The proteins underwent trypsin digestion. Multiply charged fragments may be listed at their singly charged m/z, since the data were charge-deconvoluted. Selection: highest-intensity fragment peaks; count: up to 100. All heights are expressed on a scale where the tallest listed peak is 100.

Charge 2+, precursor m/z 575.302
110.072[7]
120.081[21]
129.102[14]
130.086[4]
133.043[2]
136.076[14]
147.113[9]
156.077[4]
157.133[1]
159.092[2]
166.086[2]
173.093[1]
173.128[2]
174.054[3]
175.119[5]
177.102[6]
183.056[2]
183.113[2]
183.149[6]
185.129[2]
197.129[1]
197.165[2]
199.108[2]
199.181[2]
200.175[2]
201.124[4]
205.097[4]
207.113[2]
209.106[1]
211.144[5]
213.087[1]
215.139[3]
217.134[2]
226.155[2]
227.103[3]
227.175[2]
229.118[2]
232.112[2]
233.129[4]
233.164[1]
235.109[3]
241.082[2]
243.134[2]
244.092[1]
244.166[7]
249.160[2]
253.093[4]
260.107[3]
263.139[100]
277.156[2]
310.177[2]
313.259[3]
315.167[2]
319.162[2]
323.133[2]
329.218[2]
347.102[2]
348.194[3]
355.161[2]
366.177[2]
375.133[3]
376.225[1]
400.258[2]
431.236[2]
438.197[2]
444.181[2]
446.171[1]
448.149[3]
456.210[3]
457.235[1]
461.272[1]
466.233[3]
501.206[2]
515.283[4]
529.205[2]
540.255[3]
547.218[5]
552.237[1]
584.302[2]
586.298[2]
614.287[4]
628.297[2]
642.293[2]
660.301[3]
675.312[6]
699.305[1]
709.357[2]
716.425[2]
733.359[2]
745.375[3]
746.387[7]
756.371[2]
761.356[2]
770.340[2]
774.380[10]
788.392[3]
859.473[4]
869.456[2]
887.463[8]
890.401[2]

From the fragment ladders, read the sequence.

With m/z 575.302 and charge 2+, the precursor has a neutral mass of 1148.589 Da.

y series, read from the C-terminus, starting from water plus a proton (19.018):
y1 166.086: +147.068 = F
y2 263.139: +97.053 = P
y3 376.225: +113.086 = L/I
From the final y ion to the whole peptide (MH+): 773.37 = residues not identified by this step

For the b series, read from the N-terminus and start from a proton (1.007):
b? 329.218: +328.211 = residues not identified by this step
b? 400.258: +71.040 = A
b? 515.283: +115.025 = D
b? 675.312: +160.029 = C(+57.02)
b? 774.380: +99.068 = V
b? 887.463: +113.083 = L/I
Step from the final b ion to the whole peptide (MH+ - H2O): 244.12 = perhaps F + P, or L/I + M (order unknown)

Partial sequence: [328.211]ADC(cam)VLPF. Leu and Ile weigh the same, so both are written L.

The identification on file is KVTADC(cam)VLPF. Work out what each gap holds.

328.211 Da is KVT, whose residues add up to 328.211.
Total: 1148.590 Da calculated, 1148.589 Da from the precursor.

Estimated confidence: 99%
Peaks accounted for:
166.086: y1
263.139: y2
376.225: y3
329.218: b3
400.258: b4
515.283: b5
675.312: b6
774.380: b7
887.463: b8
211.144: b2-NH3
756.371: b7-H2O
869.456: b8-H2O
200.175: a2
746.387: a7
859.473: a8
347.102: internal ADC(cam)
375.133: internal DC(cam)V
446.171: internal ADC(cam)V
448.149: internal TADC(cam)
120.081: immonium F
133.043: immonium C(cam)